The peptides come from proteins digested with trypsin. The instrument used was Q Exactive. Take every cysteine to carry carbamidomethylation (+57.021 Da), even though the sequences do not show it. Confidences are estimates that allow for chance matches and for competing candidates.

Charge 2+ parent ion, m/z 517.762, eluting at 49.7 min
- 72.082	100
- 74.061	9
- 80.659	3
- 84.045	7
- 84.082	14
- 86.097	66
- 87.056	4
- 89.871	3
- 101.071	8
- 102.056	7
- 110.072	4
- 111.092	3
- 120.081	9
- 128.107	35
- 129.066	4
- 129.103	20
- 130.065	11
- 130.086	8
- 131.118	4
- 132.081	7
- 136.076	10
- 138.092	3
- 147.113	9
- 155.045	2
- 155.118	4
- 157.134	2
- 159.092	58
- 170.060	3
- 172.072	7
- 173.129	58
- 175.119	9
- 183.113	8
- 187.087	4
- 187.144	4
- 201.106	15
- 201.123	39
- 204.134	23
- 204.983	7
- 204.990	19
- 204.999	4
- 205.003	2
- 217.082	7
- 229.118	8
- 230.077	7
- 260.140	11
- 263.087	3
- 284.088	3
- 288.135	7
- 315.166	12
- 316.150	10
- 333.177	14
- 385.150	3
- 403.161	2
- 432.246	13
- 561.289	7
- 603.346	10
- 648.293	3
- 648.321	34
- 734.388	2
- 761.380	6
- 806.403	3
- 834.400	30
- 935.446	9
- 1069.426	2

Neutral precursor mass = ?
Neutral mass: 1033.509 Da; formula: (m/z − 1.00728) × 2.

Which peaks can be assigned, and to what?
72.082 imm(V), 74.061 imm(T), 84.045 imm(E-18), 84.082 imm(K-17), 102.056 imm(E), 129.103 y_1-18, 130.086 y_1-17, 147.113 y_1, 159.092 imm(W), 173.129 a_2, 183.113 b_2-18, 201.123 b_2, 204.134 y_2, 217.082 internal-SE, 229.118 internal-EV, 260.140 internal-TW-28, 288.135 internal-TW, 315.166 y_3-18, 316.150 y_3-17, 333.177 y_3, 385.150 internal-WSE-18, 403.161 internal-WSE, 432.246 y_4, 561.289 y_5, 648.321 y_6, 834.400 y_7, 935.446 y_8

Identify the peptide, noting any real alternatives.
{"VTWSEVEGK": 0.99}

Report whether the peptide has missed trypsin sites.
No, none.

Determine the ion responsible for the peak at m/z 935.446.
It is y_8 at m/z 935.446: the last 8 residues (TWSEVEGK), charge 1+.